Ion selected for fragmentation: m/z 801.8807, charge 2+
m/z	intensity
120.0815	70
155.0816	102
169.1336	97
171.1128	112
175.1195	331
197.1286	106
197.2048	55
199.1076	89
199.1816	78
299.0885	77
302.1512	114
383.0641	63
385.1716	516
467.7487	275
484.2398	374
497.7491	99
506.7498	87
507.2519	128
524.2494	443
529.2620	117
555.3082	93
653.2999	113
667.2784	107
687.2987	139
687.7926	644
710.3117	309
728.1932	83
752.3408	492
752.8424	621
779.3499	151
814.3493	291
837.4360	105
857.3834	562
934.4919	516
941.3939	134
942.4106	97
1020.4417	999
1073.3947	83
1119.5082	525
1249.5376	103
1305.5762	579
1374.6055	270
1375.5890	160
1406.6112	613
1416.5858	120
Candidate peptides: {"VPTGEVYFADSFDR": "99%"}
Calculated monoisotopic mass: 1601.7362 Da
Precursor mass error: +6.6 ppm
Explained intensity: 62%
Bonds covered: 9 of 13
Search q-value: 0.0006
Taxon: Mus musculus
Observed mass: 1601.747 Da
Stretches of unproven order: G4-E5, A9-D10, S11-D13
Assigned peaks:
| m/z | ion |
|---|---|
| 1020.4417 | y8 |
| 752.8424 | y13 2+ 13C |
| 1406.6112 | y12 |
| 1305.5762 | y11 |
| 857.3834 | y7 |
| 1119.5082 | y9 |
| 385.1716 | internal-PTGE |
| 752.3408 | y13 2+ |
| 524.2494 | y4 |
| 484.2398 | b5 |
| 175.1195 | y1 |
| 710.3117 | y6 |
| 653.2999 | y11 2+ |
| 171.1128 | internal-PT-CO |
| 197.1286 | b2 |
| 169.1336 | a2 |
| 199.1076 | internal-PT |
| 120.0815 | Imm-F |

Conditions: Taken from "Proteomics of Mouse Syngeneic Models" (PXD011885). The specimen is from Mus musculus. Experimental condition: strain: F9; tumor type: teratocarcinoma; extract: membrane-enriched fraction. The proteins were cleaved with trypsin. The measurements used Q Exactive as the mass spectrometer and HCD for fragmentation.